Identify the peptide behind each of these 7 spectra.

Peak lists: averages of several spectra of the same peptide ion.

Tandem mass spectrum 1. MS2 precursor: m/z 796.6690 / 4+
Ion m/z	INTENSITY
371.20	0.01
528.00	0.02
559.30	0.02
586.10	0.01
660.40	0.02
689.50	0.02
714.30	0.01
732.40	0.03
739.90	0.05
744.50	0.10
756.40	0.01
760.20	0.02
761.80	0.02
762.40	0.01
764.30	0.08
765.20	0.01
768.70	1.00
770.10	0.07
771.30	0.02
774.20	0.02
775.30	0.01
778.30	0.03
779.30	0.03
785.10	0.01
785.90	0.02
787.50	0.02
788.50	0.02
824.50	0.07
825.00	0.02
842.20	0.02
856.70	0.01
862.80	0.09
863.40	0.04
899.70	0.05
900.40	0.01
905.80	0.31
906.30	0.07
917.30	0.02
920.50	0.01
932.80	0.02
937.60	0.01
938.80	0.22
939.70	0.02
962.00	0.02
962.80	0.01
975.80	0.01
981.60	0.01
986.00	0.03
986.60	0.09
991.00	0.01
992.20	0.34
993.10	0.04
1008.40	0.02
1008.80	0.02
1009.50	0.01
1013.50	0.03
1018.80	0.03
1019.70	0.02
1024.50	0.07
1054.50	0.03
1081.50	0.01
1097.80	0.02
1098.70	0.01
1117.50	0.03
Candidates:
  LPC[Carbamidomethyl]VEDYLSAILNRLC[Carbamidomethyl]VLHEKTPVSEK - secure
Intensity explained: 33%; Source protein: Albumin (Alb, P02770); Residues the ladder does not order: L1-P2, V4-E5, D6-L8, S9-N13, R14-L18, E20-K21, T22-K27
Peaks accounted for: y6 at 660.40, y8 at 917.30, y9 at 1054.50, y9++ at 528.00, y19++ at 1097.80, y22+++ at 862.80, y24+++ at 938.80, y25+++ at 992.20, b13++ at 744.50, y15++ or y23+++ at 905.80

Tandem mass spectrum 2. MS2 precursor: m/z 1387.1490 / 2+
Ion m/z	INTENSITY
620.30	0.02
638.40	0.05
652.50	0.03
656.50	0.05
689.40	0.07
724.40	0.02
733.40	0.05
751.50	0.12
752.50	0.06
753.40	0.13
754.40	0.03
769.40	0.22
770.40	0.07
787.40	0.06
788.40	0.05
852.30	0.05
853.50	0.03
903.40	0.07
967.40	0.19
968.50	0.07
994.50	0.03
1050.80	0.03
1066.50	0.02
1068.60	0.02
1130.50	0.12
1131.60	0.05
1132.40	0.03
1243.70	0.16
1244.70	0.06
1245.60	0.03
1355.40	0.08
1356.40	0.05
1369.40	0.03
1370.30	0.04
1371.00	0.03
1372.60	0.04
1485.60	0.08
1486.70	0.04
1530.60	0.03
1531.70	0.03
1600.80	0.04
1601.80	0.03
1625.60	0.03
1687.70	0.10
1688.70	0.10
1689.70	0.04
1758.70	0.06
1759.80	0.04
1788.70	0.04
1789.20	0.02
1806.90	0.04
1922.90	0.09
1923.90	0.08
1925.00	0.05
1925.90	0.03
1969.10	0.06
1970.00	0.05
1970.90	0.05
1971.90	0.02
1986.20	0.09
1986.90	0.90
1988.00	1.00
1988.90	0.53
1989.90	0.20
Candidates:
  GTETTLALPMASDLELYDVTENSM[Oxidation]R - secure
Intensity explained: 63%; Residues the ladder does not order: G1-L8, P9-M10, T20-R25
Peaks accounted for: y6 at 753.40, y7 at 852.30, y8 at 967.40, y9 at 1130.50, y11 at 1372.60, y12 at 1485.60, y13 at 1600.80, y14 at 1687.70, y15 at 1758.70, y17 at 1986.90, b8 at 787.40, b15 at 1530.60, b17 at 1806.90, y11-NH3 at 1355.40, b7-H2O at 656.50, b8-H2O at 769.40, b11-H2O at 1068.60, y10 or y22++ at 1243.70, y6 isotope at 754.40, b8-H2O isotope at 770.40, y8 isotope at 968.50, y9 isotope at 1131.60, y11-NH3 isotope at 1356.40, y12 isotope at 1486.70, b15 isotope at 1531.70, y13 isotope at 1601.80, y14 isotope at 1688.70, y15 isotope at 1759.80, y17 isotope at 1988.00

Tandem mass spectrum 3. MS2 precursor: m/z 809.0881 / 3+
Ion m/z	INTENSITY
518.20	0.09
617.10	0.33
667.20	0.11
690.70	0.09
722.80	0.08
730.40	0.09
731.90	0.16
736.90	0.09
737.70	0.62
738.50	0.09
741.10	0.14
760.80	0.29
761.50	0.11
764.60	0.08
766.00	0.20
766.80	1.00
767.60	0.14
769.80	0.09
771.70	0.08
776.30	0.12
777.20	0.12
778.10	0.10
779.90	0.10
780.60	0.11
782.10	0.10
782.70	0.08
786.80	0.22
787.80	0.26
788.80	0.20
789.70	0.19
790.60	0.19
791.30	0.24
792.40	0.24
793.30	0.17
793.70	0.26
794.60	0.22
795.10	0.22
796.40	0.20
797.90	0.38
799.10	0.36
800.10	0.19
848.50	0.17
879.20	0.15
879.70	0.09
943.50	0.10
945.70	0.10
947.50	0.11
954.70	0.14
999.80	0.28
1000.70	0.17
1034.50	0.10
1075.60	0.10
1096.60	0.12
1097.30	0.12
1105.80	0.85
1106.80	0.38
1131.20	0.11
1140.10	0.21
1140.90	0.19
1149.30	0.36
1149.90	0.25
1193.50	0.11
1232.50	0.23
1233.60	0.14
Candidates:
  KSPDLKFETFPTSVSKDELEK - secure
Intensity explained: 43%; Source protein: UDP-glucuronosyltransferase 2B37 (Ugt2b37, P19488); Residues the ladder does not order: P3-D4, L5-K6, F7-E8, P11-T12, K16-D17, E18-L19, E20-K21
Peaks accounted for: y4 at 518.20, y6 at 761.50, y7 at 848.50, y8 at 947.50, y9 at 1034.50, y11 at 1232.50, y11++ at 617.10, y12++ at 690.70, y13++ at 741.10, y15++ at 879.20, y17++ at 999.80, y19++ at 1105.80, y19+++ at 737.70, y20++ at 1149.30, y20+++ at 766.80, b10 at 1193.50, b17++ at 954.70, b19++ at 1075.60, b8 or b17-H2O++ at 945.70, b20++ or y20-H2O++ at 1140.10, y11 isotope at 1233.60

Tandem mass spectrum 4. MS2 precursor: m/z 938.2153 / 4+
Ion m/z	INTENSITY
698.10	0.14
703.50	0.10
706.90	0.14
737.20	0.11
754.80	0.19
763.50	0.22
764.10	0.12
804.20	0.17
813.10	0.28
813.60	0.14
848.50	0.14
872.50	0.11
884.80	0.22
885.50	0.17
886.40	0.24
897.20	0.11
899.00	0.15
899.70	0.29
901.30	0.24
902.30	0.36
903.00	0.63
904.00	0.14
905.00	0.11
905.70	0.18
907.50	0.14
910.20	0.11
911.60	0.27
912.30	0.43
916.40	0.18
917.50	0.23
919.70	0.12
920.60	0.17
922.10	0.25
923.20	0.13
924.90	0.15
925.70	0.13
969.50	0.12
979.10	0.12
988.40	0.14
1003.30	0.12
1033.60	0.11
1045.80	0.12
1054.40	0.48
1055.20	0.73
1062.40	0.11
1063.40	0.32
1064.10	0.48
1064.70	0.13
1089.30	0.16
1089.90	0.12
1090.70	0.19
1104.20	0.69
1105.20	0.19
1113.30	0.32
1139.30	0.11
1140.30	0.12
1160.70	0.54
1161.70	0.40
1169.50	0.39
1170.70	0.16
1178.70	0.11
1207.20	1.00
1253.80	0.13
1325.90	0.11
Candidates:
  KVVNLNGELGDSWIVPLDNLTKEDLDEEEDTHL - probable
Intensity explained: 24%; Source protein: Podocalyxin (Podxl, Q9WTQ2); Residues the ladder does not order: K1-W13, P16-D24, L25-D26, E27-H32
Peaks accounted for: y7 at 872.50, y18++ at 1063.40, y19++ at 1113.30, y20++ at 1169.50, b13++ at 706.90, b14++ at 763.50, b15++ at 813.10, b24++ at 1325.90, b32+++ at 1207.20, y29+++ or y19-H2O++ at 1104.20

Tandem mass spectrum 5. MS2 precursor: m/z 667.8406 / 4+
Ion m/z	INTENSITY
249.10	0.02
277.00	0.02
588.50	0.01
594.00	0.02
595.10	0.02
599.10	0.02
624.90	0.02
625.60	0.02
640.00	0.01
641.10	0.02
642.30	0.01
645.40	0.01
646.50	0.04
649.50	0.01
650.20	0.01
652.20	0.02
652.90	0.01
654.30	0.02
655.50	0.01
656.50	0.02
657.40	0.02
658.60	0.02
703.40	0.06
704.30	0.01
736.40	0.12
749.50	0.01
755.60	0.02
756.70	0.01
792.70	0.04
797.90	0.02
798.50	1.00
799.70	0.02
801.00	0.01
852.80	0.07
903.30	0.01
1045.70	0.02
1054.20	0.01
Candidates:
  LYWVDAFFDKIEHSTLDGLDRK - probable
Intensity explained: 71%; Source protein: Low-density lipoprotein receptor-related protein 2 (Lrp2, P98158); Residues the ladder does not order: Y2-W3, V4-L16, D17-K22
Peaks accounted for: y6 at 703.40, y19+++ at 736.40, y21+++ at 852.80, a2 at 249.10, y20+++ or y7-H2O at 798.50, y6 isotope at 704.30

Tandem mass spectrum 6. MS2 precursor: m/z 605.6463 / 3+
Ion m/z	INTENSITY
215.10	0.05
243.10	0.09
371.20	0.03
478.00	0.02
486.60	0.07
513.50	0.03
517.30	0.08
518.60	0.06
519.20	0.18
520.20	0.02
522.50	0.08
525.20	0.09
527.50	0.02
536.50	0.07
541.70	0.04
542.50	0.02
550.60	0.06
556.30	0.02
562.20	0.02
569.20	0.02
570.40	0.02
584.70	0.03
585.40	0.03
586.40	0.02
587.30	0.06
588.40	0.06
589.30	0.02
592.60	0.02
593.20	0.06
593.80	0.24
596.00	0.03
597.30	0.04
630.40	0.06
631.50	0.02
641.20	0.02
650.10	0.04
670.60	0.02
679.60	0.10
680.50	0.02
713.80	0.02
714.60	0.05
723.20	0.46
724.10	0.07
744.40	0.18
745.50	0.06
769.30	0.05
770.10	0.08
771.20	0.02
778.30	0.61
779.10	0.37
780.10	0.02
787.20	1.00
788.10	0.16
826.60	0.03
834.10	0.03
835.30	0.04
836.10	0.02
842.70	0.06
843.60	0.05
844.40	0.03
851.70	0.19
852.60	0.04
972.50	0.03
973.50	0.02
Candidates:
  IEQSEEQKVNLNQQK - secure
Intensity explained: 45%; Source protein: Alpha-S2-casein-like A (Csn1s2a, P02667); Residues the ladder does not order: E6-K8, N12-K15
Peaks accounted for: y4 at 517.30, y5 at 630.40, y6 at 744.40, y11++ at 679.60, y12++ at 723.20, y13++ at 787.20, y13+++ at 525.20, y14++ at 851.70, b2 at 243.10, b3 at 371.20, b5 at 587.30, b8 at 972.50, a2 at 215.10, y5 isotope at 631.50, y6 isotope at 745.50, b8 isotope at 973.50

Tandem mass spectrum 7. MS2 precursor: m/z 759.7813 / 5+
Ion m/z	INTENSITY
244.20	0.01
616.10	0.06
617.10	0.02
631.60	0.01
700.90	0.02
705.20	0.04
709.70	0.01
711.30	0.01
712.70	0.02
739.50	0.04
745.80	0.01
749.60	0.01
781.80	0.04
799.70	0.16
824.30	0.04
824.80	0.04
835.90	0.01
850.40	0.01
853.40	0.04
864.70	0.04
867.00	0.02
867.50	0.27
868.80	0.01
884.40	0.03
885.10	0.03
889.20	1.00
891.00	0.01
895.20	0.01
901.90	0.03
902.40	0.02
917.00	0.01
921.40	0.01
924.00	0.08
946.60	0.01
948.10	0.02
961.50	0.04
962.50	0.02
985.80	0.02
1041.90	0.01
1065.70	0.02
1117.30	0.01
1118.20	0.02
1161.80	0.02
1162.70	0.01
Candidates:
  NESGDVAAVIHPNLQDQDWKPLHPGDPVFVSLDGK - probable
Intensity explained: 9%; Source protein: Aspartoacylase (Aspa, Q9R1T5); Residues the ladder does not order: N1-D16, Q17-W19, K20-H23, P24-D26, V28-K35
Peaks accounted for: y8 at 864.70, y9 at 961.50, y12++ at 616.10, y16++ at 853.40, y19+++ at 712.70, y9 isotope at 962.50

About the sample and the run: In terms of species, the sample is from Rattus norvegicus. Fragmentation was done with CID. Fragment tolerance: 0.5 m/z.